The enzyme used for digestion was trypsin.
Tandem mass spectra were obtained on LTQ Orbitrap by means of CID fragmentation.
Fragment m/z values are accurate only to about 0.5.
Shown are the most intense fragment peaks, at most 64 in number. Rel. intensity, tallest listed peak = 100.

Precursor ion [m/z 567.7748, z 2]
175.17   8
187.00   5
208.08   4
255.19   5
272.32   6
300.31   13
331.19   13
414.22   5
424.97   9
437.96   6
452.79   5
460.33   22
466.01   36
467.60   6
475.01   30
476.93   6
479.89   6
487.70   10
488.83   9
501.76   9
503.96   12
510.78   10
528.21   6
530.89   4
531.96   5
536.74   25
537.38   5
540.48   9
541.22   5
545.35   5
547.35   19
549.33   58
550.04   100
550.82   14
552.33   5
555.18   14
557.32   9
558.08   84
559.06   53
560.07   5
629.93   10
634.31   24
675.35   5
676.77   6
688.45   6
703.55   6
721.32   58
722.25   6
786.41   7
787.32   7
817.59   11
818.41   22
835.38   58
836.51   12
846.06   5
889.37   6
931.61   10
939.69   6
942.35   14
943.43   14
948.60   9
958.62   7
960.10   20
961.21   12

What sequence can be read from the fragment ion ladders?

At charge 2+, a precursor m/z of 567.7748 gives a neutral mass of 1133.535 Da.

Beginning at water plus a proton (19.018), read the y ions from the C-terminus:
y1 175.17: +156.15 = R
y? 331.19: +156.02 = a gap consistent with R, or G + V
y? 460.33: +129.14 = E
y? 547.35: +87.02 = S
y? 634.31: +86.96 = S
y? 721.32: +87.01 = S
y? 835.38: +114.06 = N
y? 948.60: +113.22 = L/I
Spacing between the final y ion and MH+: 185.94 = a gap consistent with W, or A + D, or E + G, or S + V

b-ion series, N-terminus onward, starting at 1.007 (a proton):
b? 187.00: +185.99 = a gap consistent with W, or A + D, or E + G, or S + V
b? 300.31: +113.31 = L/I
b? 414.22: +113.91 = N
b? 675.35: +261.13 = a gap consistent with C(+57.02) + T, or F + N, or M(+15.99) + N

These steps get as far as <185.99>LNSSSE<156.02>R, leaving the gaps open. I and L are not distinguished.

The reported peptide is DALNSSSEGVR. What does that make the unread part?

- DA: calculated 186.064, observed 185.99
- GV: calculated 156.090, observed 156.02
Peptide mass: 1133.531 Da (calculated).

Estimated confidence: 0.99
Ion assignments:
y1	175.17
y3	331.19
y4	460.33
y5	547.35
y6	634.31
y7	721.32
y8	835.38
y9	948.60
y9^2+	475.01
b2	187.00
b3	300.31
b4	414.22
b7	675.35
y8-17	818.41
b8-18	786.41
b10-18	942.35
b10-17	943.43
a3	272.32
y7 M+1	722.25
y8 M+1	836.51